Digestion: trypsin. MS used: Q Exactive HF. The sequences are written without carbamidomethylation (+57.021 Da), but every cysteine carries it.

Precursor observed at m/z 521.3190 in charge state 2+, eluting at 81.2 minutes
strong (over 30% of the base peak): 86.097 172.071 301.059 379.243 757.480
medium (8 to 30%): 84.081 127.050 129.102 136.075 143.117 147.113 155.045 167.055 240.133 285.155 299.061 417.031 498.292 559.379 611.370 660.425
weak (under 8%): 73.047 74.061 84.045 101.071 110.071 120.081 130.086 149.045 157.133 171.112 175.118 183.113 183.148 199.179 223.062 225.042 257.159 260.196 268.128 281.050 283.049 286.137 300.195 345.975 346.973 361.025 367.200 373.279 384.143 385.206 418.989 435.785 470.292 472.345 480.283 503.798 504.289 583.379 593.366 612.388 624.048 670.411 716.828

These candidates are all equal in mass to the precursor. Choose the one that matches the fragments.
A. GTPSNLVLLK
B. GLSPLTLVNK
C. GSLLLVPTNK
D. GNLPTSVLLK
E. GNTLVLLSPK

D fits best. b and y ions with a match: 4 for A, 2 for B, 2 for C, 11 for D and 3 for E.

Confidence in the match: confident
Labelled peaks:
74.061,immonium T
84.081,immonium K-NH3
86.097,immonium L/I
129.102,y1-H2O
130.086,y1-NH3
147.113,y1
155.045,b2-NH3
172.071,b2
257.159,a3
260.196,y2
268.128,b3-NH3
285.155,b3
286.137,int PTS
373.279,y3
379.243,y7++
385.206,int PTSV
435.785,y8++
472.345,y4
498.292,int PTSVL
559.379,y5
611.370,int PTSVLL
660.425,y6
757.480,y7